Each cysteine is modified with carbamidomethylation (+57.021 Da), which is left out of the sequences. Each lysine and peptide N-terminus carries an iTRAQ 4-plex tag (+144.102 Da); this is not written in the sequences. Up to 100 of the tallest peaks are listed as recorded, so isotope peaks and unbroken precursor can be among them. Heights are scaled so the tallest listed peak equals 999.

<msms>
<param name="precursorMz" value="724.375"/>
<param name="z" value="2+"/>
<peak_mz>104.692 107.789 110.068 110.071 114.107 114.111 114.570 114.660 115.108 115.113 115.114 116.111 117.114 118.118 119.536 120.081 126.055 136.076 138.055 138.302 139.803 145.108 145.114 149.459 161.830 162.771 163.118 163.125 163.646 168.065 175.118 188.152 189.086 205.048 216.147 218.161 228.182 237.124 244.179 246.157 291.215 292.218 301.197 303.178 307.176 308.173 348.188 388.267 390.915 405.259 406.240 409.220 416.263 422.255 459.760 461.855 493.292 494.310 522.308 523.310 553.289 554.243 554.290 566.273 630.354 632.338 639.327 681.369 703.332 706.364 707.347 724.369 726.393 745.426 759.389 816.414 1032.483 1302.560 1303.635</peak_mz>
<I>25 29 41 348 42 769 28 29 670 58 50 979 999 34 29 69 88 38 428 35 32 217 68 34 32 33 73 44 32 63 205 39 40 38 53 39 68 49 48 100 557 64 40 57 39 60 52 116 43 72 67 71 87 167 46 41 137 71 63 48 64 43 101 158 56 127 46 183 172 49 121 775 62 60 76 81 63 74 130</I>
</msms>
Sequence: ASLSELHCDK
ID confidence: 99%
PTMs: only the fixed ones
Molecular formula: C55[13C]6H102N16[15N]2O20S
Monoisotopic mass: 1446.7380 Da
Bond coverage: 8 of 9
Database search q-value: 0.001
Neutral mass: 1446.735 Da
Peptide ends: one end was not made by the enzyme
Order not fixed by the main ion series: S4-E5
Assigned peaks: 110.071 immonium H, 114.107 tag reporter, 114.111 tag reporter, 115.108 tag reporter, 115.113 tag reporter, 115.114 tag reporter, 116.111 tag reporter, 117.114 tag reporter, 118.118 tag reporter iso1, 145.108 tag ion, 188.152 a_1+, 216.147 b_1+, 291.215 y_1+, 292.218 y_1+ iso1, 303.178 b_2+, 388.267 a_3+, 406.240 y_2+, 416.263 b_3+, 566.273 y_3+, 632.338 b_5+, 703.332 y_4+, 745.426 b_6+, 816.414 y_5+, 1032.483 y_7+

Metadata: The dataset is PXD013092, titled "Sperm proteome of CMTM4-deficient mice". The sample material stems from Mus musculus. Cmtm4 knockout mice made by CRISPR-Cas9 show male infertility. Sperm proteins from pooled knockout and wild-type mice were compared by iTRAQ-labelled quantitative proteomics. Sample details: material: sperm; itraq mix: Cmtm4 knockout and wild type. The peptides come from proteins digested with trypsin. The peptides were measured on Q Exactive.